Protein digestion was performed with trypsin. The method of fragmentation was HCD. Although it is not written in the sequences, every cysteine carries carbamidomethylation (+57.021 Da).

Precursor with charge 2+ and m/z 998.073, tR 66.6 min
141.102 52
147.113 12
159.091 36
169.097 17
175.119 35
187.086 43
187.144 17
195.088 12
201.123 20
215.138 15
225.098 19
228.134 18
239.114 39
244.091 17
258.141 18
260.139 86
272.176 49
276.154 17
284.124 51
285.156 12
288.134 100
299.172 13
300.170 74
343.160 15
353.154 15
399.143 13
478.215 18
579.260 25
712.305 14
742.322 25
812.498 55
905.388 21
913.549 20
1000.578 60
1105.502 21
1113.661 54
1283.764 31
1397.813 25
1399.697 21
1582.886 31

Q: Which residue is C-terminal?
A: R = arginine.

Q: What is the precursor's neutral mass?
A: 1994.131 Da, i.e. (m/z − 1.00728) × 2.

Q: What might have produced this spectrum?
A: IWIGQNGLLSTPAVSAVIR (prob. 99%)

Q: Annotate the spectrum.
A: 159.09 = imm W; 175.12 = y1; 272.18 = a2; 285.16 = internal-NGL; 299.17 = internal-IGQ; 300.17 = b2; 812.50 = y8; 913.55 = y9; 1000.58 = y10; 1113.66 = y11; 1283.76 = y13; 1397.81 = y14; 1582.89 = y16
Probable second peptide in the scan: TWVQDYVSLYYTSDEK (2+), giving 147.11 = y1; 276.15 = y2; 288.13 = b2; 478.22 = y4; 579.26 = y5; 742.32 = y6; 905.39 = y7; 1105.50 = y9